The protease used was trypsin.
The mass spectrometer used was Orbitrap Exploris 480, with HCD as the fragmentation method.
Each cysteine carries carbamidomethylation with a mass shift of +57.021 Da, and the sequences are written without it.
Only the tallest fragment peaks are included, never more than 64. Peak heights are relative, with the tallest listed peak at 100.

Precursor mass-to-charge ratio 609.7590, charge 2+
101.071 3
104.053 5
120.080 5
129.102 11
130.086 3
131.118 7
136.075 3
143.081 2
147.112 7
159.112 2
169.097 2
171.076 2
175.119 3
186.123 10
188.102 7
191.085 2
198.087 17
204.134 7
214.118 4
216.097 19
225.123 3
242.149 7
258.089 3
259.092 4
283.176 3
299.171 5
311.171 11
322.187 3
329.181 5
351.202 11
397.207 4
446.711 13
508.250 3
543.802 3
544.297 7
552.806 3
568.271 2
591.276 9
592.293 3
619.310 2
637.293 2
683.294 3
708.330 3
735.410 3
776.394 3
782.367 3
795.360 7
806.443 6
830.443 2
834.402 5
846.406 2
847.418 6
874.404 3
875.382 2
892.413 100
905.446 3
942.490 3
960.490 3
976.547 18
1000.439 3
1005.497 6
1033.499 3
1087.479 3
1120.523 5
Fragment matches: 175.12 [y1], 568.27 [y4], 683.29 [y5], 782.37 [y6], 1000.44 [y8], 1087.48 [y9], 191.09 [a2], 104.05 [Imm-M], 136.08 [Imm-Y]
Best candidate: MSSMVDYTER 0.90
Calculated monoisotopic mass: 1217.5057 Da
Mass error: -1.8 ppm
Cleavages seen: 6 of 9
Precursor neutral mass: 1217.503 Da
Residues whose order the peaks leave open: S3-M4, Y7-E9